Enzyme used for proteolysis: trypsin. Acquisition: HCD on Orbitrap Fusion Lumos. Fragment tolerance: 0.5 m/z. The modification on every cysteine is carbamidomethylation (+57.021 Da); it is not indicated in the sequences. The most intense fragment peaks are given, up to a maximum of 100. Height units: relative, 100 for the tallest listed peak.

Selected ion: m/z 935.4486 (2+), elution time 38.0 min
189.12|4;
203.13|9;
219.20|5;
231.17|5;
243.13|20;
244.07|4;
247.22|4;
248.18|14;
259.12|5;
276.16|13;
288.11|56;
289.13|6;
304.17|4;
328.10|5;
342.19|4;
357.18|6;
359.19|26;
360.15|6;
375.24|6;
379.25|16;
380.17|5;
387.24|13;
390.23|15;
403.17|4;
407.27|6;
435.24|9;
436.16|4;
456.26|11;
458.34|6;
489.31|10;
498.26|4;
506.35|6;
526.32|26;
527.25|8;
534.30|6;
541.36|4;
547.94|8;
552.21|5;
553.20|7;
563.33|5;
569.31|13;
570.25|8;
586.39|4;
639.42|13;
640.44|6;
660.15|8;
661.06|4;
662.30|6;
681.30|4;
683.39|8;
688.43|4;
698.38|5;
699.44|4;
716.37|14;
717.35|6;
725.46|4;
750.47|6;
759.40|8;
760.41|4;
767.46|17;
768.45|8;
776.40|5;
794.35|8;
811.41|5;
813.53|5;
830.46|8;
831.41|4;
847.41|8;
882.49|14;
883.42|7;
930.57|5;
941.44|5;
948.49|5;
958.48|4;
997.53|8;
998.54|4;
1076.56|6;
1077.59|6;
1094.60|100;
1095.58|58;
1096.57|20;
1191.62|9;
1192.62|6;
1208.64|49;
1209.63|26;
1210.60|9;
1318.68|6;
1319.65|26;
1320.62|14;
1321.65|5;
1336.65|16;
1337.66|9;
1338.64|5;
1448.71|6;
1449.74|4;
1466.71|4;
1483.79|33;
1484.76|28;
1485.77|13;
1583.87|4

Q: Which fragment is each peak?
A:
- y2 +TK, 248.18
- y3 +M, 379.25
- y4 +F, 526.32
- y5 +L, 639.42
- y6 +Q, 767.46
- y7 +D, 882.49
- y8 +D, 997.53
- y9 +P, 1094.60
- y9++, 547.94
- y10 +N, 1208.64
- y11 +Q, 1336.65
- y12 +F, 1483.79
- b3 +VGM, 288.11
- b4 +V, 387.24
- b5 +F, 534.30
- b6 +Q, 662.30
- b7 +N, 776.40
- y2-NH3, 231.17
- y6-NH3, 750.47
- y9-H2O, 1076.56
- y10-NH3, 1191.62
- y11-H2O, 1318.68
- y11-NH3, 1319.65
- y12-NH3, 1466.71
- b7-NH3, 759.40
- a4, 359.19
- a5, 506.35
- y3 iso1, 380.17
- y4 iso1, 527.25
- y5 iso1, 640.44
- b7-NH3 iso1, 760.41
- y6 iso1, 768.45
- y7 iso1, 883.42
- y8 iso1, 998.54
- y9 iso1, 1095.58
- y10-NH3 iso1, 1192.62
- y10 iso1, 1209.63
- y11-NH3 iso1, 1320.62
- y11 iso1, 1337.66
- y12 iso1, 1484.76

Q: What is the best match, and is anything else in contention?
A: VGMVFQNPDDQLFMTK (high, 99%)